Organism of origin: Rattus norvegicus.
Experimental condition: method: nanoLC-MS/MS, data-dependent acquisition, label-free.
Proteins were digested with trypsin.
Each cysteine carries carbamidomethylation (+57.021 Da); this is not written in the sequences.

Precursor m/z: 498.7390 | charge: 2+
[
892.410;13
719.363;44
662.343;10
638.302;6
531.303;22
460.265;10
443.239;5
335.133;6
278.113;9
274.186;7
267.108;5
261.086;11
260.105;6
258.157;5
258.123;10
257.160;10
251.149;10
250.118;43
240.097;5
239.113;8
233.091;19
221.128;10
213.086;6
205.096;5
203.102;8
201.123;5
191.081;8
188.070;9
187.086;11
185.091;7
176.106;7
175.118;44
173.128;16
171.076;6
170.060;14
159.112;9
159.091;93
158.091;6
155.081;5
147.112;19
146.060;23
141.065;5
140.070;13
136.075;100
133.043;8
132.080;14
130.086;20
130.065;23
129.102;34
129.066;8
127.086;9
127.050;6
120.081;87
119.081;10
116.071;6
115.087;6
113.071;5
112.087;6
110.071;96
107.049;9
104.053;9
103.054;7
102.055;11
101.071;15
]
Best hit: NYGMAWVR
Certainty: 0.99
Competing matches: none
Modifications: none
Elemental formula: C45H65N13O11S
Monoisotopic mass: 995.4647 Da
Intensity explained: 42%
Bond coverage: 6 of 7
Precursor neutral mass: 995.463 Da
Explained peaks: {"immonium Y": 136.075, "immonium W": 159.091, "y6": 719.363, "y1": 175.118, "a2": 250.118, "y4": 531.303, "b2-NH3": 261.086, "y3": 460.265, "y5": 662.343, "y2-NH3": 257.160, "internal-AW": 258.123, "immonium M": 104.053, "b2": 278.113, "y2": 274.186, "y1-NH3": 158.091, "immonium R-NH3": 112.087, "b2-H2O": 260.105, "b3": 335.133, "y3-NH3": 443.239}